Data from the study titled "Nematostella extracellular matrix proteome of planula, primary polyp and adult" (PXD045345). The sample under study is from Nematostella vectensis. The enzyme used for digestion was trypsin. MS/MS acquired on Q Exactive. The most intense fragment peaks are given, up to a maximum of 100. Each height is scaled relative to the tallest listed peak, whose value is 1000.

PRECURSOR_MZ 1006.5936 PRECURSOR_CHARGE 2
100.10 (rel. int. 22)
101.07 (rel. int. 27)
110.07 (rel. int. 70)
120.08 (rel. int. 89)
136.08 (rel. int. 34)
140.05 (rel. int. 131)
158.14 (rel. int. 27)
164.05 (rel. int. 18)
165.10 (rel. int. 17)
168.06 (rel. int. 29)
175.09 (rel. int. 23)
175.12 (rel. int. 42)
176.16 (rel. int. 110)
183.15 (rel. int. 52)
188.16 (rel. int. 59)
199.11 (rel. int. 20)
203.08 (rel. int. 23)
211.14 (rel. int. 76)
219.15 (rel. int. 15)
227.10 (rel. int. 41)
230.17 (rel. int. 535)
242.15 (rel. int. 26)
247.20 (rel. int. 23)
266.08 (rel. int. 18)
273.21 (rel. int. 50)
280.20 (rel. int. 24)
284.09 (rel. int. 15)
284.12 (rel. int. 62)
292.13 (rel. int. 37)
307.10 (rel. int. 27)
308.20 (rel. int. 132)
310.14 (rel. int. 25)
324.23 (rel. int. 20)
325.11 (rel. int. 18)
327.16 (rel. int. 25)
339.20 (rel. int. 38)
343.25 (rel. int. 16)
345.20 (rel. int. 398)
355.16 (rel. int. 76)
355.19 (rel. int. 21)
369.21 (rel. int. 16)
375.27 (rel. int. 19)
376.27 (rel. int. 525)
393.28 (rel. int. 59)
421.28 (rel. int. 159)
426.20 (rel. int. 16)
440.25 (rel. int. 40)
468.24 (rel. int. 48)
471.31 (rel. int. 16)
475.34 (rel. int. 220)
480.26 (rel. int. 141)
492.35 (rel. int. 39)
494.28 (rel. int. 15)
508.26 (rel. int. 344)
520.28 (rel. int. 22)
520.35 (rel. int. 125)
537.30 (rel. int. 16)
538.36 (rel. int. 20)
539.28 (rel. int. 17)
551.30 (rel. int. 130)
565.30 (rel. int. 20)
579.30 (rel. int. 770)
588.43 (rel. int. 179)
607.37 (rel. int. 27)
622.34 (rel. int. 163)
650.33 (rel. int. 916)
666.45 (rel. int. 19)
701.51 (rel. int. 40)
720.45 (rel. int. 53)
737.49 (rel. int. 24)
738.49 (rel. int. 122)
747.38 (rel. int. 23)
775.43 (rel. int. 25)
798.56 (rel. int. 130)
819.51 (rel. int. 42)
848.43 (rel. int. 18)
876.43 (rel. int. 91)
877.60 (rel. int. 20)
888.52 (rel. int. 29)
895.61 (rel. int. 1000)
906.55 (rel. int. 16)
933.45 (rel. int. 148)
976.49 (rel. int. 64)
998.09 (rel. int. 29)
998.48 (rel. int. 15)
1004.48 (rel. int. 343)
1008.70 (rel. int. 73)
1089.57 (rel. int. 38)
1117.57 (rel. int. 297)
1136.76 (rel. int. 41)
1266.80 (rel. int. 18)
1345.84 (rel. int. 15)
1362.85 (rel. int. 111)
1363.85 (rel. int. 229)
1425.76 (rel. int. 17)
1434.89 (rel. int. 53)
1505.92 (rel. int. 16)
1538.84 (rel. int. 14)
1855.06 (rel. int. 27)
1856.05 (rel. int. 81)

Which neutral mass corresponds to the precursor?
2011.173 Da, obtained as 2 × (m/z − 1.00728).

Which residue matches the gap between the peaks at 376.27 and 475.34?
The residue matching the gap of 99.07 is valine (V), residue mass 99.07.

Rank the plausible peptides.
[+229.1629]-DYAAPEGALPPLLVK[+229.1629] - secure

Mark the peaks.
136.08 is imm(Y), 183.15 is internal LP-CO, 199.11 is internal PE-CO, 211.14 is internal LP, 227.10 is internal PE, 230.17 is tag ion, 242.15 is internal GAL, 284.12 is internal PEG, 308.20 is internal LPP, 324.23 is internal PLL, 339.20 is internal GALP, 345.20 is b1+, 355.16 is internal APEG, 376.27 is y1+, 421.28 is internal LPPL, 468.24 is internal PEGAL, 475.34 is y2+, 480.26 is a2+, 508.26 is b2+, 520.35 is internal PPLLV, 551.30 is a3+, 565.30 is internal PEGALP, 579.30 is b3+, 588.43 is y3+, 622.34 is a4+, 650.33 is b4+, 701.51 is y4+, 747.38 is b5+, 798.56 is y5+, 848.43 is a6+, 876.43 is b6+, 895.61 is y6+, 933.45 is b7+, 976.49 is a8+, 1004.48 is b8+, 1008.70 is y7+, 1089.57 is a9+, 1117.57 is b9+, 1136.76 is y9+, 1362.85 is y11+